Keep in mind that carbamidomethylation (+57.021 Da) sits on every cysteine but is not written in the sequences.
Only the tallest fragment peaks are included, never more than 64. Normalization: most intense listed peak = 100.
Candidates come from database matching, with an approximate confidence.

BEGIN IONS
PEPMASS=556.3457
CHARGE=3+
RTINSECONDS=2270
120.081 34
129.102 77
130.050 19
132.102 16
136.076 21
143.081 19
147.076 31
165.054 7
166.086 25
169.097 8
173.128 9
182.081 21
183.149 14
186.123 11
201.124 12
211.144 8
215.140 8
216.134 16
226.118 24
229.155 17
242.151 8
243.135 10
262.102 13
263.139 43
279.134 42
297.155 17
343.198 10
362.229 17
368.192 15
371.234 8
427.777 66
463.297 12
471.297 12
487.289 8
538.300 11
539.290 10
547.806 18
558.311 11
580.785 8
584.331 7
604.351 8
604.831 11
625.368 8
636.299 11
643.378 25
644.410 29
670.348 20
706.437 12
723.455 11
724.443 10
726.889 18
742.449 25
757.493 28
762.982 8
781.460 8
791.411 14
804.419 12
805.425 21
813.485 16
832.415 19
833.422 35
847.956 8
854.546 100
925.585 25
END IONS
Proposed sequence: AAISKTAVAPIERVKL
ID confidence: 0.99
Modifications: none
Monoisotopic mass: 1666.0141 Da
Error: +0.7 ppm
Bonds covered: 10 of 15
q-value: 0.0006
Precursor neutral mass: 1666.015 Da
Identified fragments:
- y(1), 132.102
- b(2), 143.081
- int. AVA, 242.151
- b(4), 343.198
- y(7)++, 427.777
- y(8)++, 463.297
- b(5), 471.297
- b(7)-H2O, 625.368
- b(7), 643.378
- y(5), 644.410
- y(13)++, 706.437
- int. PIERVK, 723.455
- b(8)-H2O, 724.443
- b(8), 742.449
- y(6), 757.493
- y(14)++, 762.982
- b(9), 813.485
- y(7), 854.546
- y(8), 925.585

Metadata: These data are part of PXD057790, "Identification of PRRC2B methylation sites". The origin of the sample is Homo sapiens. Sample details: strain: HEK 293T; extract: chymotrypsin digest. Digestion enzyme: chymotrypsin. MS/MS on Q Exactive, fragmentation by HCD.